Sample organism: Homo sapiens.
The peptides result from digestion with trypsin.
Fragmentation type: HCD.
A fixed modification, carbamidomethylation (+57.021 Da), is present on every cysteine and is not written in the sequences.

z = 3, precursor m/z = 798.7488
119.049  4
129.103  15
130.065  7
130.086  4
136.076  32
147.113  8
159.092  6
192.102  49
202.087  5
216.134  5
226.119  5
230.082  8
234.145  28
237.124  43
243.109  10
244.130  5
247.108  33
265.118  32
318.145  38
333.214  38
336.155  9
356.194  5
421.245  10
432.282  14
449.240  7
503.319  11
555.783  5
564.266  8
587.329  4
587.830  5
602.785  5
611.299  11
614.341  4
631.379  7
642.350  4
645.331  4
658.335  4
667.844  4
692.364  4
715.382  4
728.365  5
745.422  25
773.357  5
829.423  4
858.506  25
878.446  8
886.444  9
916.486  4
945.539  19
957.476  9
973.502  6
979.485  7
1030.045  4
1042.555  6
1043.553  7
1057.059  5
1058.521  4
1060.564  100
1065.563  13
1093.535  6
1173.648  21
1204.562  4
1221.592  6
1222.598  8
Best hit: YTALDKWTNQLN[Deamidated]SLNQAVVSK - 99%
Precursor error: +0.8 ppm
Taxon: Homo sapiens
Assignments: 1060.564 is y10 | 237.124 is a2 | 333.214 is y3 | 318.145 is b3-H2O | 247.108 is b2-H2O | 265.118 is b2 | 136.076 is Y immonium | 234.145 is y2 | 858.506 is y8 | 745.422 is y7 | 1173.648 is y11 | 945.539 is y9 | 129.103 is y1-H2O | 432.282 is y4 | 1065.563 is y19(2+) | 611.299 is b10(2+) | 503.319 is y5 | 421.245 is y8-NH3(2+) | 243.109 is internal NQ | 336.155 is b3 | 564.266 is b5 | 1222.598 is b10 M+1 | 878.446 is b7 | 147.113 is y1 | 979.485 is b8 | 1043.553 is y10-H2O M+1 | 631.379 is y6 | 449.240 is b4 | 1093.535 is b9 | 159.092 is W immonium | 1042.555 is y10-H2O | 973.502 is y17(2+) | 1221.592 is b10 | 244.130 is internal DK | 587.830 is y11(2+) M+1 | 1057.059 is y19-NH3(2+) | 216.134 is y2-H2O | 602.785 is b10-NH3(2+) | 356.194 is internal NQL | 1204.562 is b10-NH3 | 692.364 is b6 | 130.086 is y1-NH3 | 1030.045 is y18(2+) | 587.329 is y11(2+) | 667.844 is b11(2+) | 642.350 is y12-H2O(2+)